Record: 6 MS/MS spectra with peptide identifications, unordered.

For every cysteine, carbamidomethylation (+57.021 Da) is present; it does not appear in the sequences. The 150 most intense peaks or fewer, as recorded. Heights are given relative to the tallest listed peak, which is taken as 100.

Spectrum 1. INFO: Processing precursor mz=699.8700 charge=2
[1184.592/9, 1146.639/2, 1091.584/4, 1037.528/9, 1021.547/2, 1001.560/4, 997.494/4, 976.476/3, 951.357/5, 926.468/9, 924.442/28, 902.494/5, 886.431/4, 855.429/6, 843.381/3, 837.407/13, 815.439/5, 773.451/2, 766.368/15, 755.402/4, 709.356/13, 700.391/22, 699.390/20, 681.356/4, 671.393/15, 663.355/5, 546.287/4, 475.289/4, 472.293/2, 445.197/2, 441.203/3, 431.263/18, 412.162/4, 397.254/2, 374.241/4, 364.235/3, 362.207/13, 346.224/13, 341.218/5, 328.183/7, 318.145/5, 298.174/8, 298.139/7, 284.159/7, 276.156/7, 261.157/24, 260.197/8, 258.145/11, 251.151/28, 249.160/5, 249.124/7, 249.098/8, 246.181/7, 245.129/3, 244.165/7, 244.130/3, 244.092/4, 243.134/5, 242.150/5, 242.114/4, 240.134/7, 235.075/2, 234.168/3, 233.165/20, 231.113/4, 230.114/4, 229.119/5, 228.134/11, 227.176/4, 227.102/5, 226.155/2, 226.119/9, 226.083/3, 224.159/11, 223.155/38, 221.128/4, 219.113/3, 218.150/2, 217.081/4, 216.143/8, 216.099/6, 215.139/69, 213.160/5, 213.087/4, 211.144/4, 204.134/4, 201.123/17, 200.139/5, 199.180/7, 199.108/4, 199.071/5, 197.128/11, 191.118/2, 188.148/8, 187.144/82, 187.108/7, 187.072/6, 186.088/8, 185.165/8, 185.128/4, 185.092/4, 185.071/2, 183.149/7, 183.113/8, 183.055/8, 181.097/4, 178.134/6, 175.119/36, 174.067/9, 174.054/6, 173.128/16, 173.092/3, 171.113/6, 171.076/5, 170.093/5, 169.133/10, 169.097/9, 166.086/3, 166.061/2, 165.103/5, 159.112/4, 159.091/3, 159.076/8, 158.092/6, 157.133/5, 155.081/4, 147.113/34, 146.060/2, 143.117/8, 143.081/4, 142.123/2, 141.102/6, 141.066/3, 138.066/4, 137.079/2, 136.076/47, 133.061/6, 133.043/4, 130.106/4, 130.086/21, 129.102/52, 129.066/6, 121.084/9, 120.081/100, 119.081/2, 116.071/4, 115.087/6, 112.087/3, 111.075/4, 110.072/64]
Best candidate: TLFLSAGYDGQVK - 99%
Chemical formula: C64H99N15O20
Explained intensity: 40%
Bonds covered: 11 of 12
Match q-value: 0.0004
Neutral mass: 1397.725 Da
Order taken from the database: T1-L2
Fragment assignments:
147.113 → y1
246.181 → y2
374.241 → y3
431.263 → y4
546.287 → y5
709.356 → y6
766.368 → y7
837.407 → y8
924.442 → y9
1037.528 → y10
1184.592 → y11
215.139 → b2
362.207 → b3
475.289 → b4
129.102 → y1-H2O
130.086 → y1-NH3
197.128 → b2-H2O
187.144 → a2
216.099 → internal SAG
120.081 → immonium F
136.076 → immonium Y
121.084 → immonium F M+1
130.106 → y1-H2O M+1
137.079 → immonium Y M+1
188.148 → a2 M+1
216.143 → b2 M+1

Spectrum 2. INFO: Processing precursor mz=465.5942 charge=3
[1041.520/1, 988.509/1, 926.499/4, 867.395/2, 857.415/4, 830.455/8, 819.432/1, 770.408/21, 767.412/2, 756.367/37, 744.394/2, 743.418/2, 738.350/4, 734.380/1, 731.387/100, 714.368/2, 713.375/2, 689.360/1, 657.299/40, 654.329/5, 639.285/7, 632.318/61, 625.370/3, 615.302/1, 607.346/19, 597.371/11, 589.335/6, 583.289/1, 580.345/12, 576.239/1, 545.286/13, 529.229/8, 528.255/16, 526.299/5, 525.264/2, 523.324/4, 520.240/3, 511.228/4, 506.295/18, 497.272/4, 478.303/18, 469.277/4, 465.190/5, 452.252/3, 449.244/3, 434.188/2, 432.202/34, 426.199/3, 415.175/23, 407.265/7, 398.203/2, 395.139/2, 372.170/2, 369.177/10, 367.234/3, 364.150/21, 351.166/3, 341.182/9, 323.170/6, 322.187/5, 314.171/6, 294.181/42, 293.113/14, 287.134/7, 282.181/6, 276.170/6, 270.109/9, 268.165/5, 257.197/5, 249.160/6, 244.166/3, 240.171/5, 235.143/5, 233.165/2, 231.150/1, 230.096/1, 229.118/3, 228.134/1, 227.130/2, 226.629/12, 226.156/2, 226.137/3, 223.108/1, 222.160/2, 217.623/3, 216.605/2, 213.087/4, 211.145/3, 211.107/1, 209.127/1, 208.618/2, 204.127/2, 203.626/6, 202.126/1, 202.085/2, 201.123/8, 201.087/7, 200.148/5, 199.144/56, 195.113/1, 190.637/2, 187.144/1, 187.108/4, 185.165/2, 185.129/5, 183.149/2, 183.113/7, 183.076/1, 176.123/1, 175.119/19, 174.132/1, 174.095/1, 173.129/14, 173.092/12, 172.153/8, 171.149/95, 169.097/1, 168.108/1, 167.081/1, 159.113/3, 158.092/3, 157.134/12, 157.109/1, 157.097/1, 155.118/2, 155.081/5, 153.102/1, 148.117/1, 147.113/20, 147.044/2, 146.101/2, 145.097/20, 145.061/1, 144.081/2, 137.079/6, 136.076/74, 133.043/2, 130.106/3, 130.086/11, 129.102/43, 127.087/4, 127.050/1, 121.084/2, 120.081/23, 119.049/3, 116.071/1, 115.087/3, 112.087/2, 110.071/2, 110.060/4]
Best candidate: KKPN[Deamidated]GVYEAIFK - 95%
Chemical formula: C66H103N15O18
Explained intensity: 32%
Bonds covered: 10 of 11
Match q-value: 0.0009
Neutral mass: 1393.761 Da
Order taken from the database: none
Fragment assignments:
147.113 → y1
294.181 → y2
407.265 → y3
478.303 → y4
607.346 → y5
770.408 → y6
926.499 → y8
1041.520 → y9
257.197 → b2
129.102 → b2 2+
469.277 → b4
235.143 → b4 2+
526.299 → b5
625.370 → b6
988.509 → b9
130.086 → y1-NH3
276.170 → y2-H2O
589.335 → y5-H2O
240.171 → b2-NH3
452.252 → b4-NH3
226.137 → b4-H2O 2+
226.629 → b4-NH3 2+
597.371 → a6
270.109 → internal PN[Deamidated]G
314.171 → internal EAI
341.182 → internal KPN[Deamidated]
364.150 → internal YEA
369.177 → internal PN[Deamidated]GV
398.203 → internal KPN[Deamidated]G
120.081 → immonium F
136.076 → immonium Y
121.084 → immonium F M+1
137.079 → immonium Y M+1
148.117 → y1 M+1
227.130 → b4-NH3 2+ M+1

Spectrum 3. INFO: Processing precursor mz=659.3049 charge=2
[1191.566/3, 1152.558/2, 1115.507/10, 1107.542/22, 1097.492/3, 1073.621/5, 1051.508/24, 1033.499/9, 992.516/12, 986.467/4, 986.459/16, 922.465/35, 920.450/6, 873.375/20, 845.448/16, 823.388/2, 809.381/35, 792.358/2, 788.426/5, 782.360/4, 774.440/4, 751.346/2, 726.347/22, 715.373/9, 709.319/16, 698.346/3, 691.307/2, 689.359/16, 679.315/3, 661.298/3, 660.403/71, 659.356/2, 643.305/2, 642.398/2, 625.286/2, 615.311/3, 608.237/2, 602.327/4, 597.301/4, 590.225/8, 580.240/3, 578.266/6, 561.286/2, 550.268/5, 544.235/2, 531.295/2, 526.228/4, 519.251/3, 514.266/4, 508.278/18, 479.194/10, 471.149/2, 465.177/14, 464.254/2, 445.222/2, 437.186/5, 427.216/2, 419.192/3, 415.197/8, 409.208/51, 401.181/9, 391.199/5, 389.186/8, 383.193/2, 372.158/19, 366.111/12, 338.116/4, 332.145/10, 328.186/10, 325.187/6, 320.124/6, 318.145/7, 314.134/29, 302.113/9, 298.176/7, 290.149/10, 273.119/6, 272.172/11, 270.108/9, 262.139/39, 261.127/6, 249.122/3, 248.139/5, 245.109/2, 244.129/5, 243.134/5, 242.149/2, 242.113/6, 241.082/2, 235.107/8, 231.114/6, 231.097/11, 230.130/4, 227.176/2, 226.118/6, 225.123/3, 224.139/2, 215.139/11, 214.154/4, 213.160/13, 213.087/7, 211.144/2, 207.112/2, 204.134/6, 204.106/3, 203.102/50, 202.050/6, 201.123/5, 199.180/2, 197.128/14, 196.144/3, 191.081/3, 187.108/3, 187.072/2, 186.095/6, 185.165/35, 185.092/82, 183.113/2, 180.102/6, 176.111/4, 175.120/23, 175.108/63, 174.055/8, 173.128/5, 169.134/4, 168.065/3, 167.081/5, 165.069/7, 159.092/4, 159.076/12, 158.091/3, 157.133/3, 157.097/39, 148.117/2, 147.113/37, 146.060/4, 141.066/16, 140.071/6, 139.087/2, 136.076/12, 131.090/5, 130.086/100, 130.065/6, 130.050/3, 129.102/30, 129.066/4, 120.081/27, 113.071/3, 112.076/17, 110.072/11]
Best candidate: TTELM[Oxidation]W[Dioxidation]VFDK - 90%
Chemical formula: C59H88N12O20S
Explained intensity: 54%
Bonds covered: 8 of 9
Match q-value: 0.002
Neutral mass: 1316.595 Da
Order taken from the database: none
Fragment assignments:
147.113 → y1
262.139 → y2
409.208 → y3
508.278 → y4
726.347 → y5
873.375 → y6
986.467 → y7
1115.507 → y8
203.102 → b2
332.145 → b3
129.102 → y1-H2O
130.086 → y1-NH3
244.129 → y2-H2O
391.199 → y3-H2O
709.319 → y5-NH3
809.381 → y6-CH4SO
922.465 → y7-CH4SO
1051.508 → y8-CH4SO
1097.492 → y8-H2O
1152.558 → y9-CH4SO
185.092 → b2-H2O
314.134 → b3-H2O
427.216 → b4-H2O
175.108 → a2
213.087 → internal TE-H2O
215.139 → internal EL-CO
225.123 → internal EL-H2O
231.097 → internal TE
243.134 → internal EL
261.127 → internal LM[Oxidation]
290.149 → internal W[Dioxidation]V-CO
318.145 → internal W[Dioxidation]V
338.116 → internal M[Oxidation]W[Dioxidation]-CO
366.111 → internal M[Oxidation]W[Dioxidation]
465.177 → internal M[Oxidation]W[Dioxidation]V
479.194 → internal LM[Oxidation]W[Dioxidation]
578.266 → internal LM[Oxidation]W[Dioxidation]V
580.240 → internal W[Dioxidation]VFD
608.237 → internal ELM[Oxidation]W[Dioxidation]
120.081 → immonium F
159.092 → immonium W
131.090 → y1-NH3 M+1
148.117 → y1 M+1
176.111 → a2 M+1
186.095 → b2-H2O M+1
204.106 → b2 M+1

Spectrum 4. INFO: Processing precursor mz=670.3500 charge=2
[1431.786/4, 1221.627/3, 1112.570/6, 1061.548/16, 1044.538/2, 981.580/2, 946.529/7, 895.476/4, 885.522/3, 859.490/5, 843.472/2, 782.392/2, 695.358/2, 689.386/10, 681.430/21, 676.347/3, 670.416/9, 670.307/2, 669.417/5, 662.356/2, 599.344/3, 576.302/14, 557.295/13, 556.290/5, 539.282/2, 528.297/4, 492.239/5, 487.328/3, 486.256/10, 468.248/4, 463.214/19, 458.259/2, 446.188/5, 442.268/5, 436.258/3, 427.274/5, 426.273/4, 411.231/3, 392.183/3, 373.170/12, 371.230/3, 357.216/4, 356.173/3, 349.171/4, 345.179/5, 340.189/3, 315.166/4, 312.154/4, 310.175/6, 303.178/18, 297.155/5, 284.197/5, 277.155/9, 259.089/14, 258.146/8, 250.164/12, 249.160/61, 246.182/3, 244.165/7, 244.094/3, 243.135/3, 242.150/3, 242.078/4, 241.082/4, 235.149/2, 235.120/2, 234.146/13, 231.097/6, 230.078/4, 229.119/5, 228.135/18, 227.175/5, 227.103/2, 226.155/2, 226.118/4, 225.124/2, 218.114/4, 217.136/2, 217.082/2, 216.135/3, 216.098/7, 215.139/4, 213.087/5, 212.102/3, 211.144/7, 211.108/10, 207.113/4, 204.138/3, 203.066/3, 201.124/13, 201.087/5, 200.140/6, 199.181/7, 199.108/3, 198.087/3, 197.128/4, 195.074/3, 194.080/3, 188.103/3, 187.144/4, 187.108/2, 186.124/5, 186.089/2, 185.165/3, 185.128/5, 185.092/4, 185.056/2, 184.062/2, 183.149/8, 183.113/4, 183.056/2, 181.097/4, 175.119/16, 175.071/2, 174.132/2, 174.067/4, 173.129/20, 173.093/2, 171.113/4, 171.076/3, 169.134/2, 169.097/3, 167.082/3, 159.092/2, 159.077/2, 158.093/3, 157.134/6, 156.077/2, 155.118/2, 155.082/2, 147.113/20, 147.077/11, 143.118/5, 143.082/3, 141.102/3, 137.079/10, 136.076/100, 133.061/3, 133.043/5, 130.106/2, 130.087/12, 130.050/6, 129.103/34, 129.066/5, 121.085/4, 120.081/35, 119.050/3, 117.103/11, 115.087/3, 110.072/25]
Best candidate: YIDSGLLINDSK selected as M+2 - 90%
Chemical formula: C59H96N14O21
Explained intensity: 38%
Bonds covered: 9 of 11
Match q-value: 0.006
Neutral mass: 1338.685 Da (M+2 peak)
Order taken from the database: Y1-I2, G5-L6
Fragment assignments:
147.113 → y1
234.146 → y2
349.171 → y3
463.214 → y4
576.302 → y5
689.386 → y6
859.490 → y8
946.529 → y9
1061.548 → y10
277.155 → b2
392.183 → b3
129.103 → y1-H2O
130.087 → y1-NH3
216.135 → y2-H2O
446.188 → y4-NH3
1044.538 → y10-NH3
249.160 → a2
258.146 → internal SGL
284.197 → internal GLL
371.230 → internal SGLL
373.170 → internal IDSG
136.076 → immonium Y
130.106 → y1-H2O M+1
137.079 → immonium Y M+1
235.149 → y2 M+1
250.164 → a2 M+1

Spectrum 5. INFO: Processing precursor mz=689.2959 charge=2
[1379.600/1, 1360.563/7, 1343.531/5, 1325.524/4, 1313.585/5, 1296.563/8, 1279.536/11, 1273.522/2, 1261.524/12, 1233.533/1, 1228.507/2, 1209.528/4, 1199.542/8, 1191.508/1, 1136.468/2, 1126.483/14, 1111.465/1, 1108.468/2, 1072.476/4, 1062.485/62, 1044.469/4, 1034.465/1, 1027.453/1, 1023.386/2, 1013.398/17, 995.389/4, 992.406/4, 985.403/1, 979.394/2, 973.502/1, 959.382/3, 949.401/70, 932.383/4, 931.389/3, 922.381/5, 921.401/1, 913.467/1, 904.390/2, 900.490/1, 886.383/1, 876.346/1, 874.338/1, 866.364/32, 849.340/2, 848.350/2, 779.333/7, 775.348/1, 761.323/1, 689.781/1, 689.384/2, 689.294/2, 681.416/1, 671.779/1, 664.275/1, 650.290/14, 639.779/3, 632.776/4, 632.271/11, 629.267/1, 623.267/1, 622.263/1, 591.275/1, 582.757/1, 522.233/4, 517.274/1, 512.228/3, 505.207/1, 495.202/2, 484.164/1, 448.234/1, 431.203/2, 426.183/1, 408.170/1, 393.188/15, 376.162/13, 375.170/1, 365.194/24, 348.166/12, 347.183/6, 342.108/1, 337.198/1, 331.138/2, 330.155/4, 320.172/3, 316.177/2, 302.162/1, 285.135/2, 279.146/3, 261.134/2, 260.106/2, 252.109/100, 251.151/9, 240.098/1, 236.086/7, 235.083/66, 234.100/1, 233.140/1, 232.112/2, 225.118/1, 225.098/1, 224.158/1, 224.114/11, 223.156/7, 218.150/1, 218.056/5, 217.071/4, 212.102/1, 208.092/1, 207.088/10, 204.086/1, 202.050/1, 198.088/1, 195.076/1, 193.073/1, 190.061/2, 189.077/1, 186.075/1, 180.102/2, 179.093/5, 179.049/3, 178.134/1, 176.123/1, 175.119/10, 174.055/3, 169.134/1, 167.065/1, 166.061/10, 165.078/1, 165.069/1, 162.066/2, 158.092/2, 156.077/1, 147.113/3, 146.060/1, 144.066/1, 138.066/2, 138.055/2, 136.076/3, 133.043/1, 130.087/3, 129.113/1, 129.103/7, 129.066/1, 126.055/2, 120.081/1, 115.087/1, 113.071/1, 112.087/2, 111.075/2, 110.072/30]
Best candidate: NHLM[Oxidation]SEQEW[Dioxidation]R - 90%
Chemical formula: C56H84N18O21S
Explained intensity: 71%
Bonds covered: 9 of 9
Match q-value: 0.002
Neutral mass: 1376.577 Da
Order taken from the database: none
Fragment assignments:
175.119 → y1
393.188 → y2
522.233 → y3
650.290 → y4
779.333 → y5
866.364 → y6
1013.398 → y7
1126.483 → y8
632.271 → y9 2+
252.109 → b2
365.194 → b3
512.228 → b4
985.403 → b8
158.092 → y1-NH3
376.162 → y2-NH3
505.207 → y3-NH3
761.323 → y5-H2O
848.350 → y6-H2O
849.340 → y6-NH3
949.401 → y7-CH4SO
995.389 → y7-H2O
1062.485 → y8-CH4SO
1108.468 → y8-H2O
1199.542 → y9-CH4SO
623.267 → y9-H2O 2+
234.100 → b2-H2O
235.083 → b2-NH3
347.183 → b3-H2O
348.166 → b3-NH3
448.234 → b4-CH4SO
495.202 → b4-NH3
921.401 → b8-CH4SO
224.114 → a2
337.198 → a3
689.294 → parent 2+
223.156 → internal HL-CO
251.151 → internal HL
110.072 → immonium H
112.087 → immonium R-NH3
129.113 → immonium R
111.075 → immonium H M+1
176.123 → y1 M+1
224.158 → internal HL-CO M+1
225.118 → a2 M+1
236.086 → b2-NH3 M+1
632.776 → y9 2+ M+1

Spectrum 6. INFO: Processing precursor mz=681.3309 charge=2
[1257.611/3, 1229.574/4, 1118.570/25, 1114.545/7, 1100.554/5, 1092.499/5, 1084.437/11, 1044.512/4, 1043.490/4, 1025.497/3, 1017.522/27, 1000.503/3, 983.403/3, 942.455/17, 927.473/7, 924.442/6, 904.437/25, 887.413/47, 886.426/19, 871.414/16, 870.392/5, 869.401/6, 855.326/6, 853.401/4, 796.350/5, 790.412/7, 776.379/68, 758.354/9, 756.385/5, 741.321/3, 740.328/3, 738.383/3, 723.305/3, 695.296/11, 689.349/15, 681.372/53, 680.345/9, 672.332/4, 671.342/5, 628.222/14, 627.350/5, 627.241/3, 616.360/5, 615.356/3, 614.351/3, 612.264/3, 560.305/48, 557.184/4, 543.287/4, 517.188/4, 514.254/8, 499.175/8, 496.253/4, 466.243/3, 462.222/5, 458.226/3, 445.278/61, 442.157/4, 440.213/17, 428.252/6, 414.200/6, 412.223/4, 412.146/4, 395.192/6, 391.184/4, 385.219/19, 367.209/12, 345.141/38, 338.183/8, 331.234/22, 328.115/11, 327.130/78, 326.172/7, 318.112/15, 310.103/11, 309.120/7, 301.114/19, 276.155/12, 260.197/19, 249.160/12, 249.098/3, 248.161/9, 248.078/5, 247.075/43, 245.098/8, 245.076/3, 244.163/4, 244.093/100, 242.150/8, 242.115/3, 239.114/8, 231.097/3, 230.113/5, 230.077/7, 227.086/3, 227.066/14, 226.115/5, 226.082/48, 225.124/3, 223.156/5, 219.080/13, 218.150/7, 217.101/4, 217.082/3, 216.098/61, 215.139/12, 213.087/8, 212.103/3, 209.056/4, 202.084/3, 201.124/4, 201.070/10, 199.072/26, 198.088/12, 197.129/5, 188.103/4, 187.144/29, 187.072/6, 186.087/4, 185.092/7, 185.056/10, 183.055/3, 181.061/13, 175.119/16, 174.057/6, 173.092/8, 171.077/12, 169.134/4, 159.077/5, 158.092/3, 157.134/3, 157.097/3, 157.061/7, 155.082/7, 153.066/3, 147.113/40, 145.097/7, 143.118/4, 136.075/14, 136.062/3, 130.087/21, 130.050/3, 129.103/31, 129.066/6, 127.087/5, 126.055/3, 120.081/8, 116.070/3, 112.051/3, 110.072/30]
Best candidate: NETLQSEN[Deamidated]NALK - 95%
Chemical formula: C55H92N16O24
Explained intensity: 57%
Bonds covered: 10 of 11
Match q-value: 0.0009
Neutral mass: 1360.647 Da
Order taken from the database: N1-E2
Fragment assignments:
147.113 → y1
260.197 → y2
331.234 → y3
445.278 → y4
560.305 → y5
689.349 → y6
776.379 → y7
904.437 → y8
1017.522 → y9
1118.570 → y10
244.093 → b2
345.141 → b3
458.226 → b4
129.103 → y1-H2O
130.087 → y1-NH3
428.252 → y4-NH3
671.342 → y6-H2O
886.426 → y8-H2O
887.413 → y8-NH3
1000.503 → y9-NH3
1100.554 → y10-H2O
226.082 → b2-H2O
227.066 → b2-NH3
327.130 → b3-H2O
328.115 → b3-NH3
440.213 → b4-H2O
216.098 → a2
672.332 → parent-H2O 2+
158.092 → internal NA-CO
186.087 → internal NA
187.144 → internal TL-CO
197.129 → internal TL-H2O
199.072 → internal SE-H2O
202.084 → internal N[Deamidated]N-CO
213.087 → internal ET-H2O
215.139 → internal TL
217.082 → internal SE
230.077 → internal N[Deamidated]N
231.097 → internal ET
242.150 → internal LQ
245.076 → internal EN[Deamidated]
301.114 → internal N[Deamidated]NA
414.200 → internal N[Deamidated]NAL
217.101 → a2 M+1
227.086 → b2-H2O M+1
245.098 → b2 M+1

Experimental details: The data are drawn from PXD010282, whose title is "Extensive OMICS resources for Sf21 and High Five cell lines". Species in the dataset: Spodoptera frugiperda and Trichoplusia ni. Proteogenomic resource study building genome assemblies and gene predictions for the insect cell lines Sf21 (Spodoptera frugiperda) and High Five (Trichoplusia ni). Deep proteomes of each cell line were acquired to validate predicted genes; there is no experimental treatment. The digest was prepared with trypsin. Processing: isotope clusters collapsed and converted to charge 1; other peaks left as measured.